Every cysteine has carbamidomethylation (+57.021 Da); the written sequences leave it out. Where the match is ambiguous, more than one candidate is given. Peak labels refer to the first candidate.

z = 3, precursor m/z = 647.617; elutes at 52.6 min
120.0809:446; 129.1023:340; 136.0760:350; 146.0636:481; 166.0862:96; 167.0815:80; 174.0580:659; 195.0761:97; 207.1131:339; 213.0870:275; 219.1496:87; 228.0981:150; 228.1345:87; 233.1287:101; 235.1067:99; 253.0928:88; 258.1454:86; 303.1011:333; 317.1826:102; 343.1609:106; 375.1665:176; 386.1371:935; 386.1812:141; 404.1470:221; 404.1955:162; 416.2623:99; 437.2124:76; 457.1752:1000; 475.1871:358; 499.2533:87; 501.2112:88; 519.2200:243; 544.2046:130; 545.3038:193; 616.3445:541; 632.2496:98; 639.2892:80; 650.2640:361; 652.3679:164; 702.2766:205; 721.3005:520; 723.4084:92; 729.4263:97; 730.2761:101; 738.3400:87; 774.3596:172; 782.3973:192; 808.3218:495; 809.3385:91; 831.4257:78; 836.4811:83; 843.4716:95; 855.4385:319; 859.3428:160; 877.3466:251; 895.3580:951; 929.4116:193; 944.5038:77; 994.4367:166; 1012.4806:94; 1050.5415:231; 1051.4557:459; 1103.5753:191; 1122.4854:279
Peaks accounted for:
457.1752  b4-H2O
895.3580  y8
386.1371  b3-H2O
174.0580  b1
721.3005  y6
808.3218  y7
146.0636  a1
1051.4557  y10
120.0809  imm F
650.2640  y5
475.1871  b4
303.1011  b2
1122.4854  y11
877.3466  y8-H2O
519.2200  y4
404.1470  b3
702.2766  b7-H2O
929.4116  b10-H2O
994.4367  y9
404.1955  y3
386.1812  y3-H2O
544.2046  b5-H2O
632.2496  y5-H2O
166.0862  y1
253.0928  DH internal
501.2112  y4-H2O
228.1345  GVA internal
258.1454  TGV internal
Match: (ac)-METASTGVAGVSSAMDHTF [confident, 99%]
Modifications: acetylation on the N-terminus; Chemical formula: C80H125N21O31S2; Theoretical neutral mass: 1939.8292 Da; Explained intensity: 63%; Bond coverage: 14 of 18; Species: Homo sapiens; Order taken from the database: S5-V8, H17-T18

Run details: This one is from Homo sapiens. Which fragmentation method? HCD.